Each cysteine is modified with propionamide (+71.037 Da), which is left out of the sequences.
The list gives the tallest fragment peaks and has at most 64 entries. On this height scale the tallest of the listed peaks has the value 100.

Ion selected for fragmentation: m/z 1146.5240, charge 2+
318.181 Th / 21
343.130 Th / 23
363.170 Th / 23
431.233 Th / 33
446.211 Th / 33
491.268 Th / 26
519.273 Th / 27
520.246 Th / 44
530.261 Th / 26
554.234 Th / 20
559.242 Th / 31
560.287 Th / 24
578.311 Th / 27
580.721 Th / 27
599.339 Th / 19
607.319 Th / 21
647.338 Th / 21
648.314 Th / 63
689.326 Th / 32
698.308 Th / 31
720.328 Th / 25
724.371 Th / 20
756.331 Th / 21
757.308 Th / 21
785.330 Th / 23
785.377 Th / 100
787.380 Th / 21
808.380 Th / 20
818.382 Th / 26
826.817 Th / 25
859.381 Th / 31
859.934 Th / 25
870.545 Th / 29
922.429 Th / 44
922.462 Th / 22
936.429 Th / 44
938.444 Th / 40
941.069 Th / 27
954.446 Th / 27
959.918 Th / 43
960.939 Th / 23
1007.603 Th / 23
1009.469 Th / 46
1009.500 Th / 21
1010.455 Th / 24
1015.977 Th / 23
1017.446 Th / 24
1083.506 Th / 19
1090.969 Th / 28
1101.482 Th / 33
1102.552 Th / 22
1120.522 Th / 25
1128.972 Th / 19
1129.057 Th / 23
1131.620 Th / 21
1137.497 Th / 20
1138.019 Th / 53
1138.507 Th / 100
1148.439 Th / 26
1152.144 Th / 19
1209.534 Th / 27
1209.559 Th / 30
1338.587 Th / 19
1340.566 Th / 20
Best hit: LFNTTFETEEASHHEACVR, probability 98%
Modifications: only the fixed ones
Elemental formula: C98H146N28O34S
Theoretical neutral mass: 2291.0277 Da
Backbone bonds with an ion: 9 of 18
Protein match: Septin-8 (SEPTIN8, Q92599)
Measured neutral mass: 2291.033 Da
Peptide ends: one end was not made by the enzyme
Stretches of unproven order: L1-F6, E10-A11, A16-R19
Ions assigned: 519.273 y4, 648.314 y5, 785.377 y6, 922.429 y7, 1009.469 y8, 1209.534 y10, 1338.587 y11, 720.328 y12++, 724.371 b6, 954.446 b8, 1083.506 b9, 1138.019 precursor-NH3++, 363.170 int. FNT

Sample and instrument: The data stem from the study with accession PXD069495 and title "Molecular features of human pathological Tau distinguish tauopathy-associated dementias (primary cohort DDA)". organism=Homo sapiens. Conditions of this sample: material: cerebral cortex; clinical group: chronic traumatic encephalopathy; extract: sarkosyl-insoluble fraction. Digestion: trypsin. Instrument: timsTOF Pro.